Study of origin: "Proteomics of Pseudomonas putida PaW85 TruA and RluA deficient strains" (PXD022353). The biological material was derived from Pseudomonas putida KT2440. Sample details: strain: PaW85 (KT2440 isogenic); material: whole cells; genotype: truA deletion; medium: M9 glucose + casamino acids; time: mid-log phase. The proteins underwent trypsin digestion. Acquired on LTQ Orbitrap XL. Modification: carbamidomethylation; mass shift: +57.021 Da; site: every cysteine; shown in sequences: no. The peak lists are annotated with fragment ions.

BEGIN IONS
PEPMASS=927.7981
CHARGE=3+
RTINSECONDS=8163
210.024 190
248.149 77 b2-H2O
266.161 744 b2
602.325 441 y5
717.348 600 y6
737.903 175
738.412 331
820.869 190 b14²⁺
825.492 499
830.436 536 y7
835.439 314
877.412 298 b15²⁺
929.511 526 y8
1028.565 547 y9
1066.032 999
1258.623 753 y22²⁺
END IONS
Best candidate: HKPEYTPHVDTGDYIVVIN(deam)AEQVR
Reliability: good, 90%
Formula: C124H189N33O40
Calculated mass: 2780.3770 Da
Mass error: -1.6 ppm
Explained intensity: 65%
Bond coverage: 7 of 23
Precursor neutral mass: 2780.372 Da
Order not shown by the fragments: H1-K2, P3-Y14, A20-R24